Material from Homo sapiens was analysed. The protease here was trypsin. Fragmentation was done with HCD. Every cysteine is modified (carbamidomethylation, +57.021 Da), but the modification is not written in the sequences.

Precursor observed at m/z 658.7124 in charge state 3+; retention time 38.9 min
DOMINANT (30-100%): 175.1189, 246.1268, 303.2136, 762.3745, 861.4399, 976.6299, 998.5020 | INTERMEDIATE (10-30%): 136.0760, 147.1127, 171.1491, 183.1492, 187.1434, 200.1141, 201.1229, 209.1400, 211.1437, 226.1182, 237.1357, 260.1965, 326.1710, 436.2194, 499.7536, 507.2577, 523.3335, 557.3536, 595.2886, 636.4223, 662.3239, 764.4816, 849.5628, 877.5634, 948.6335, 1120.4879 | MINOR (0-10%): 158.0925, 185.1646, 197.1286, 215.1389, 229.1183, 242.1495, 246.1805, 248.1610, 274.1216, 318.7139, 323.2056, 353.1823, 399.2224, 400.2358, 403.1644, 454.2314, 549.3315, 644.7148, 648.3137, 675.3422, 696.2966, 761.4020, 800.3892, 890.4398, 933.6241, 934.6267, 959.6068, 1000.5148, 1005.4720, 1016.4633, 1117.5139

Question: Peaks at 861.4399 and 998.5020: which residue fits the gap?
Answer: The distance between the peaks is 137.0621, which fits the residue mass of histidine (H), 137.0589.

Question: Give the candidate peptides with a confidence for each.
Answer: [+43.0058]-RPLILQLVHVSQEDKR
Match probability: 99%

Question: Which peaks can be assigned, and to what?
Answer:
158.0925 → y1-NH3
175.1189 → y1
183.1492 → int(PL-CO)
200.1141 → b1
209.1400 → int(VH-CO)
211.1437 → int(PL)
237.1357 → int(VH)
242.1495 → int(LQ)
303.2136 → y2
318.7139 → b5++
499.7536 → y8++
523.3335 → b4
557.3536 → b9++
636.4223 → b5
675.3422 → y5
762.3745 → y6
764.4816 → b6
849.5628 → a7
861.4399 → y7
877.5634 → b7
948.6335 → a8
959.6068 → b8-NH3
976.6299 → b8
998.5020 → y8

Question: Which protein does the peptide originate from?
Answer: Dynamin-1-like protein (DNM1L, O00429), residues 61 to 76.